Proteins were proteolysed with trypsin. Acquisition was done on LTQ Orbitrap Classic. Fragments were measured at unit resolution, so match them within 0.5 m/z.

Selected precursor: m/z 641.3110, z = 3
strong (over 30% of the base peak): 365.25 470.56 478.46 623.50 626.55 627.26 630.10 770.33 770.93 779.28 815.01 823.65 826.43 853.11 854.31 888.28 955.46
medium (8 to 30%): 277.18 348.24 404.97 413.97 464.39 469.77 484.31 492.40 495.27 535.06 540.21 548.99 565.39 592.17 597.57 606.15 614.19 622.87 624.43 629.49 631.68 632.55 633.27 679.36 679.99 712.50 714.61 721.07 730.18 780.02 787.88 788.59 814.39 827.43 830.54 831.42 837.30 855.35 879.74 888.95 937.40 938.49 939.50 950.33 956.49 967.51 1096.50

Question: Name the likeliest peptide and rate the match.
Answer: YLAFMNNIENM[Oxidation]TVFAK
Certainty: near certain

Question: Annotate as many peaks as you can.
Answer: {"b2": 277.18, "b3": 348.24, "y3": 365.25, "y7 2+": 413.97, "y4": 464.39, "y8 2+": 478.46, "b8 2+": 484.31, "b4": 495.27, "y9 2+": 535.06, "b9 2+": 548.99, "y5": 565.39, "b10 2+": 606.15, "b11 2+": 679.36, "y6": 712.50, "y12 2+": 714.61, "b12 2+": 730.18, "b13-H2O 2+": 770.33, "b13 2+": 779.28, "y13 2+": 787.88, "y14 2+": 823.65, "y7": 826.43, "y7 M+1": 827.43, "b14 2+": 853.11, "b7": 854.31, "b7 M+1": 855.35, "b15 2+": 888.28, "y8-NH3": 938.49, "y8": 955.46, "y8 M+1": 956.49, "b8": 967.51, "b9": 1096.50}

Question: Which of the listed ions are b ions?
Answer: b2, b3, b4, b7, b8, b9, b10, b11, b12, b13, b14 and b15.

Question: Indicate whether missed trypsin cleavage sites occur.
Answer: No site was missed.

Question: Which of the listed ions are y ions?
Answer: y3, y4, y5, y6, y7, y8, y9, y12, y13 and y14.